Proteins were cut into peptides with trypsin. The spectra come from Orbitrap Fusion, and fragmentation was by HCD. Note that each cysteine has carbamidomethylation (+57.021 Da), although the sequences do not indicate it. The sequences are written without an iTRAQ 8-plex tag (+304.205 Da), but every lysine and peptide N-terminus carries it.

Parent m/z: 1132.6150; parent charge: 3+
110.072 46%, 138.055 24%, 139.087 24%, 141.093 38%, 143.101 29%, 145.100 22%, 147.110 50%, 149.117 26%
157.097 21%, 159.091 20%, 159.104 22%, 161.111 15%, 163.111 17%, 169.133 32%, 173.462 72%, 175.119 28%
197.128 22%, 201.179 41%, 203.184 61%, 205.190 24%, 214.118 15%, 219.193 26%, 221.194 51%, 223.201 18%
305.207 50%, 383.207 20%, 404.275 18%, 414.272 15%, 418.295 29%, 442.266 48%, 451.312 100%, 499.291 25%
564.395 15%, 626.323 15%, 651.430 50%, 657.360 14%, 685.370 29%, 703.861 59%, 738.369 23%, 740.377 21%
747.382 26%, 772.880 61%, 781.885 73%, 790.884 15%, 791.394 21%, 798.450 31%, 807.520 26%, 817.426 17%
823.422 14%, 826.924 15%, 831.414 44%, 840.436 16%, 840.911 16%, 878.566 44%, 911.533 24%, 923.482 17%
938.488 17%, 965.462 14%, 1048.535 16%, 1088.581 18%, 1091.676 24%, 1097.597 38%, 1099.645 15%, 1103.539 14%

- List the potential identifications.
  HGWILGEHGDSSVPVWSGVNVAGVSLK
Certainty: 0.99

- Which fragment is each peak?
  451.312 is y1, 781.885 is b12-H2O++, 703.861 is b10++, 651.430 is y3, 442.266 is b1, 110.072 is Imm-H, 878.566 is y6, 831.414 is b13-H2O++, 1097.597 is b7, 169.133 is int(VP-CO), 798.450 is b4, 685.370 is b3, 807.520 is y5, 747.382 is b11++, 499.291 is b2, 911.533 is b5, 1091.676 is y8, 738.369 is b11-H2O++, 197.128 is int(VP), 157.097 is int(GV), 159.091 is Imm-W, 383.207 is int(PVW), 938.488 is b15++, 840.436 is b13++, 564.395 is y2, 626.323 is int(PVWSGV), 790.884 is b12++, 214.118 is int(VN), 414.272 is a1, 1103.539 is b18++

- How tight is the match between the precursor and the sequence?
  Referenced to the computed m/z of 1132.6155, the error is -0.5 ppm.